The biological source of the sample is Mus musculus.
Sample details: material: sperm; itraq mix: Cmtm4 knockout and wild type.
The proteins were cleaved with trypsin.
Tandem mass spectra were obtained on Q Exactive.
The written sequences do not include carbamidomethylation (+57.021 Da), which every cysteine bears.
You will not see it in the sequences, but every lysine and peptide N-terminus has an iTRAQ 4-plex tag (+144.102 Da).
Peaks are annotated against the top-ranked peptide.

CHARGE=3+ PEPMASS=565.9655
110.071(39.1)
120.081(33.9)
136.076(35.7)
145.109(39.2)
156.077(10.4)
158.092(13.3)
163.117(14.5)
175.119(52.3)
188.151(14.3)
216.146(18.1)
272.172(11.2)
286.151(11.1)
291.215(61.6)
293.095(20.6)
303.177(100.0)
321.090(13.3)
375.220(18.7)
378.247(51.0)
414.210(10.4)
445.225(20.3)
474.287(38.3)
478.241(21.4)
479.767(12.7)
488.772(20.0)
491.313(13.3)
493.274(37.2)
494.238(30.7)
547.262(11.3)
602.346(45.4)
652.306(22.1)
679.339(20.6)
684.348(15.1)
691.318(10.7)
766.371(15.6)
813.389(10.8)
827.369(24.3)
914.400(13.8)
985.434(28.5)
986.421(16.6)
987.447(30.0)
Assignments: [(291.215, "y1 +K"), (378.247, "y2 +S"), (493.274, "y3 +D"), (679.339, "y5 +GE"), (766.371, "y6 +S"), (375.220, "b2 +VM"), (474.287, "b3 +V"), (602.346, "b4 +Q"), (145.109, "tag ion")]
Possible identities:
1. VMVQINTSGEDSK, probability 0.99
Modified residues: only the fixed ones | Formula: C65[13C]6H122N18[15N]2O25S | Intensity explained: 32% | Backbone bonds with an ion: 8 of 12 | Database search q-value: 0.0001 | Source protein: Pyridoxal phosphate homeostasis protein (Plpbp, Q9Z2Y8) | Position in protein: 141-153 | Species: Mus musculus | Neutral mass: 1694.875 Da | Residues the ladder does not order: V1-M2, I5-T7, G9-E10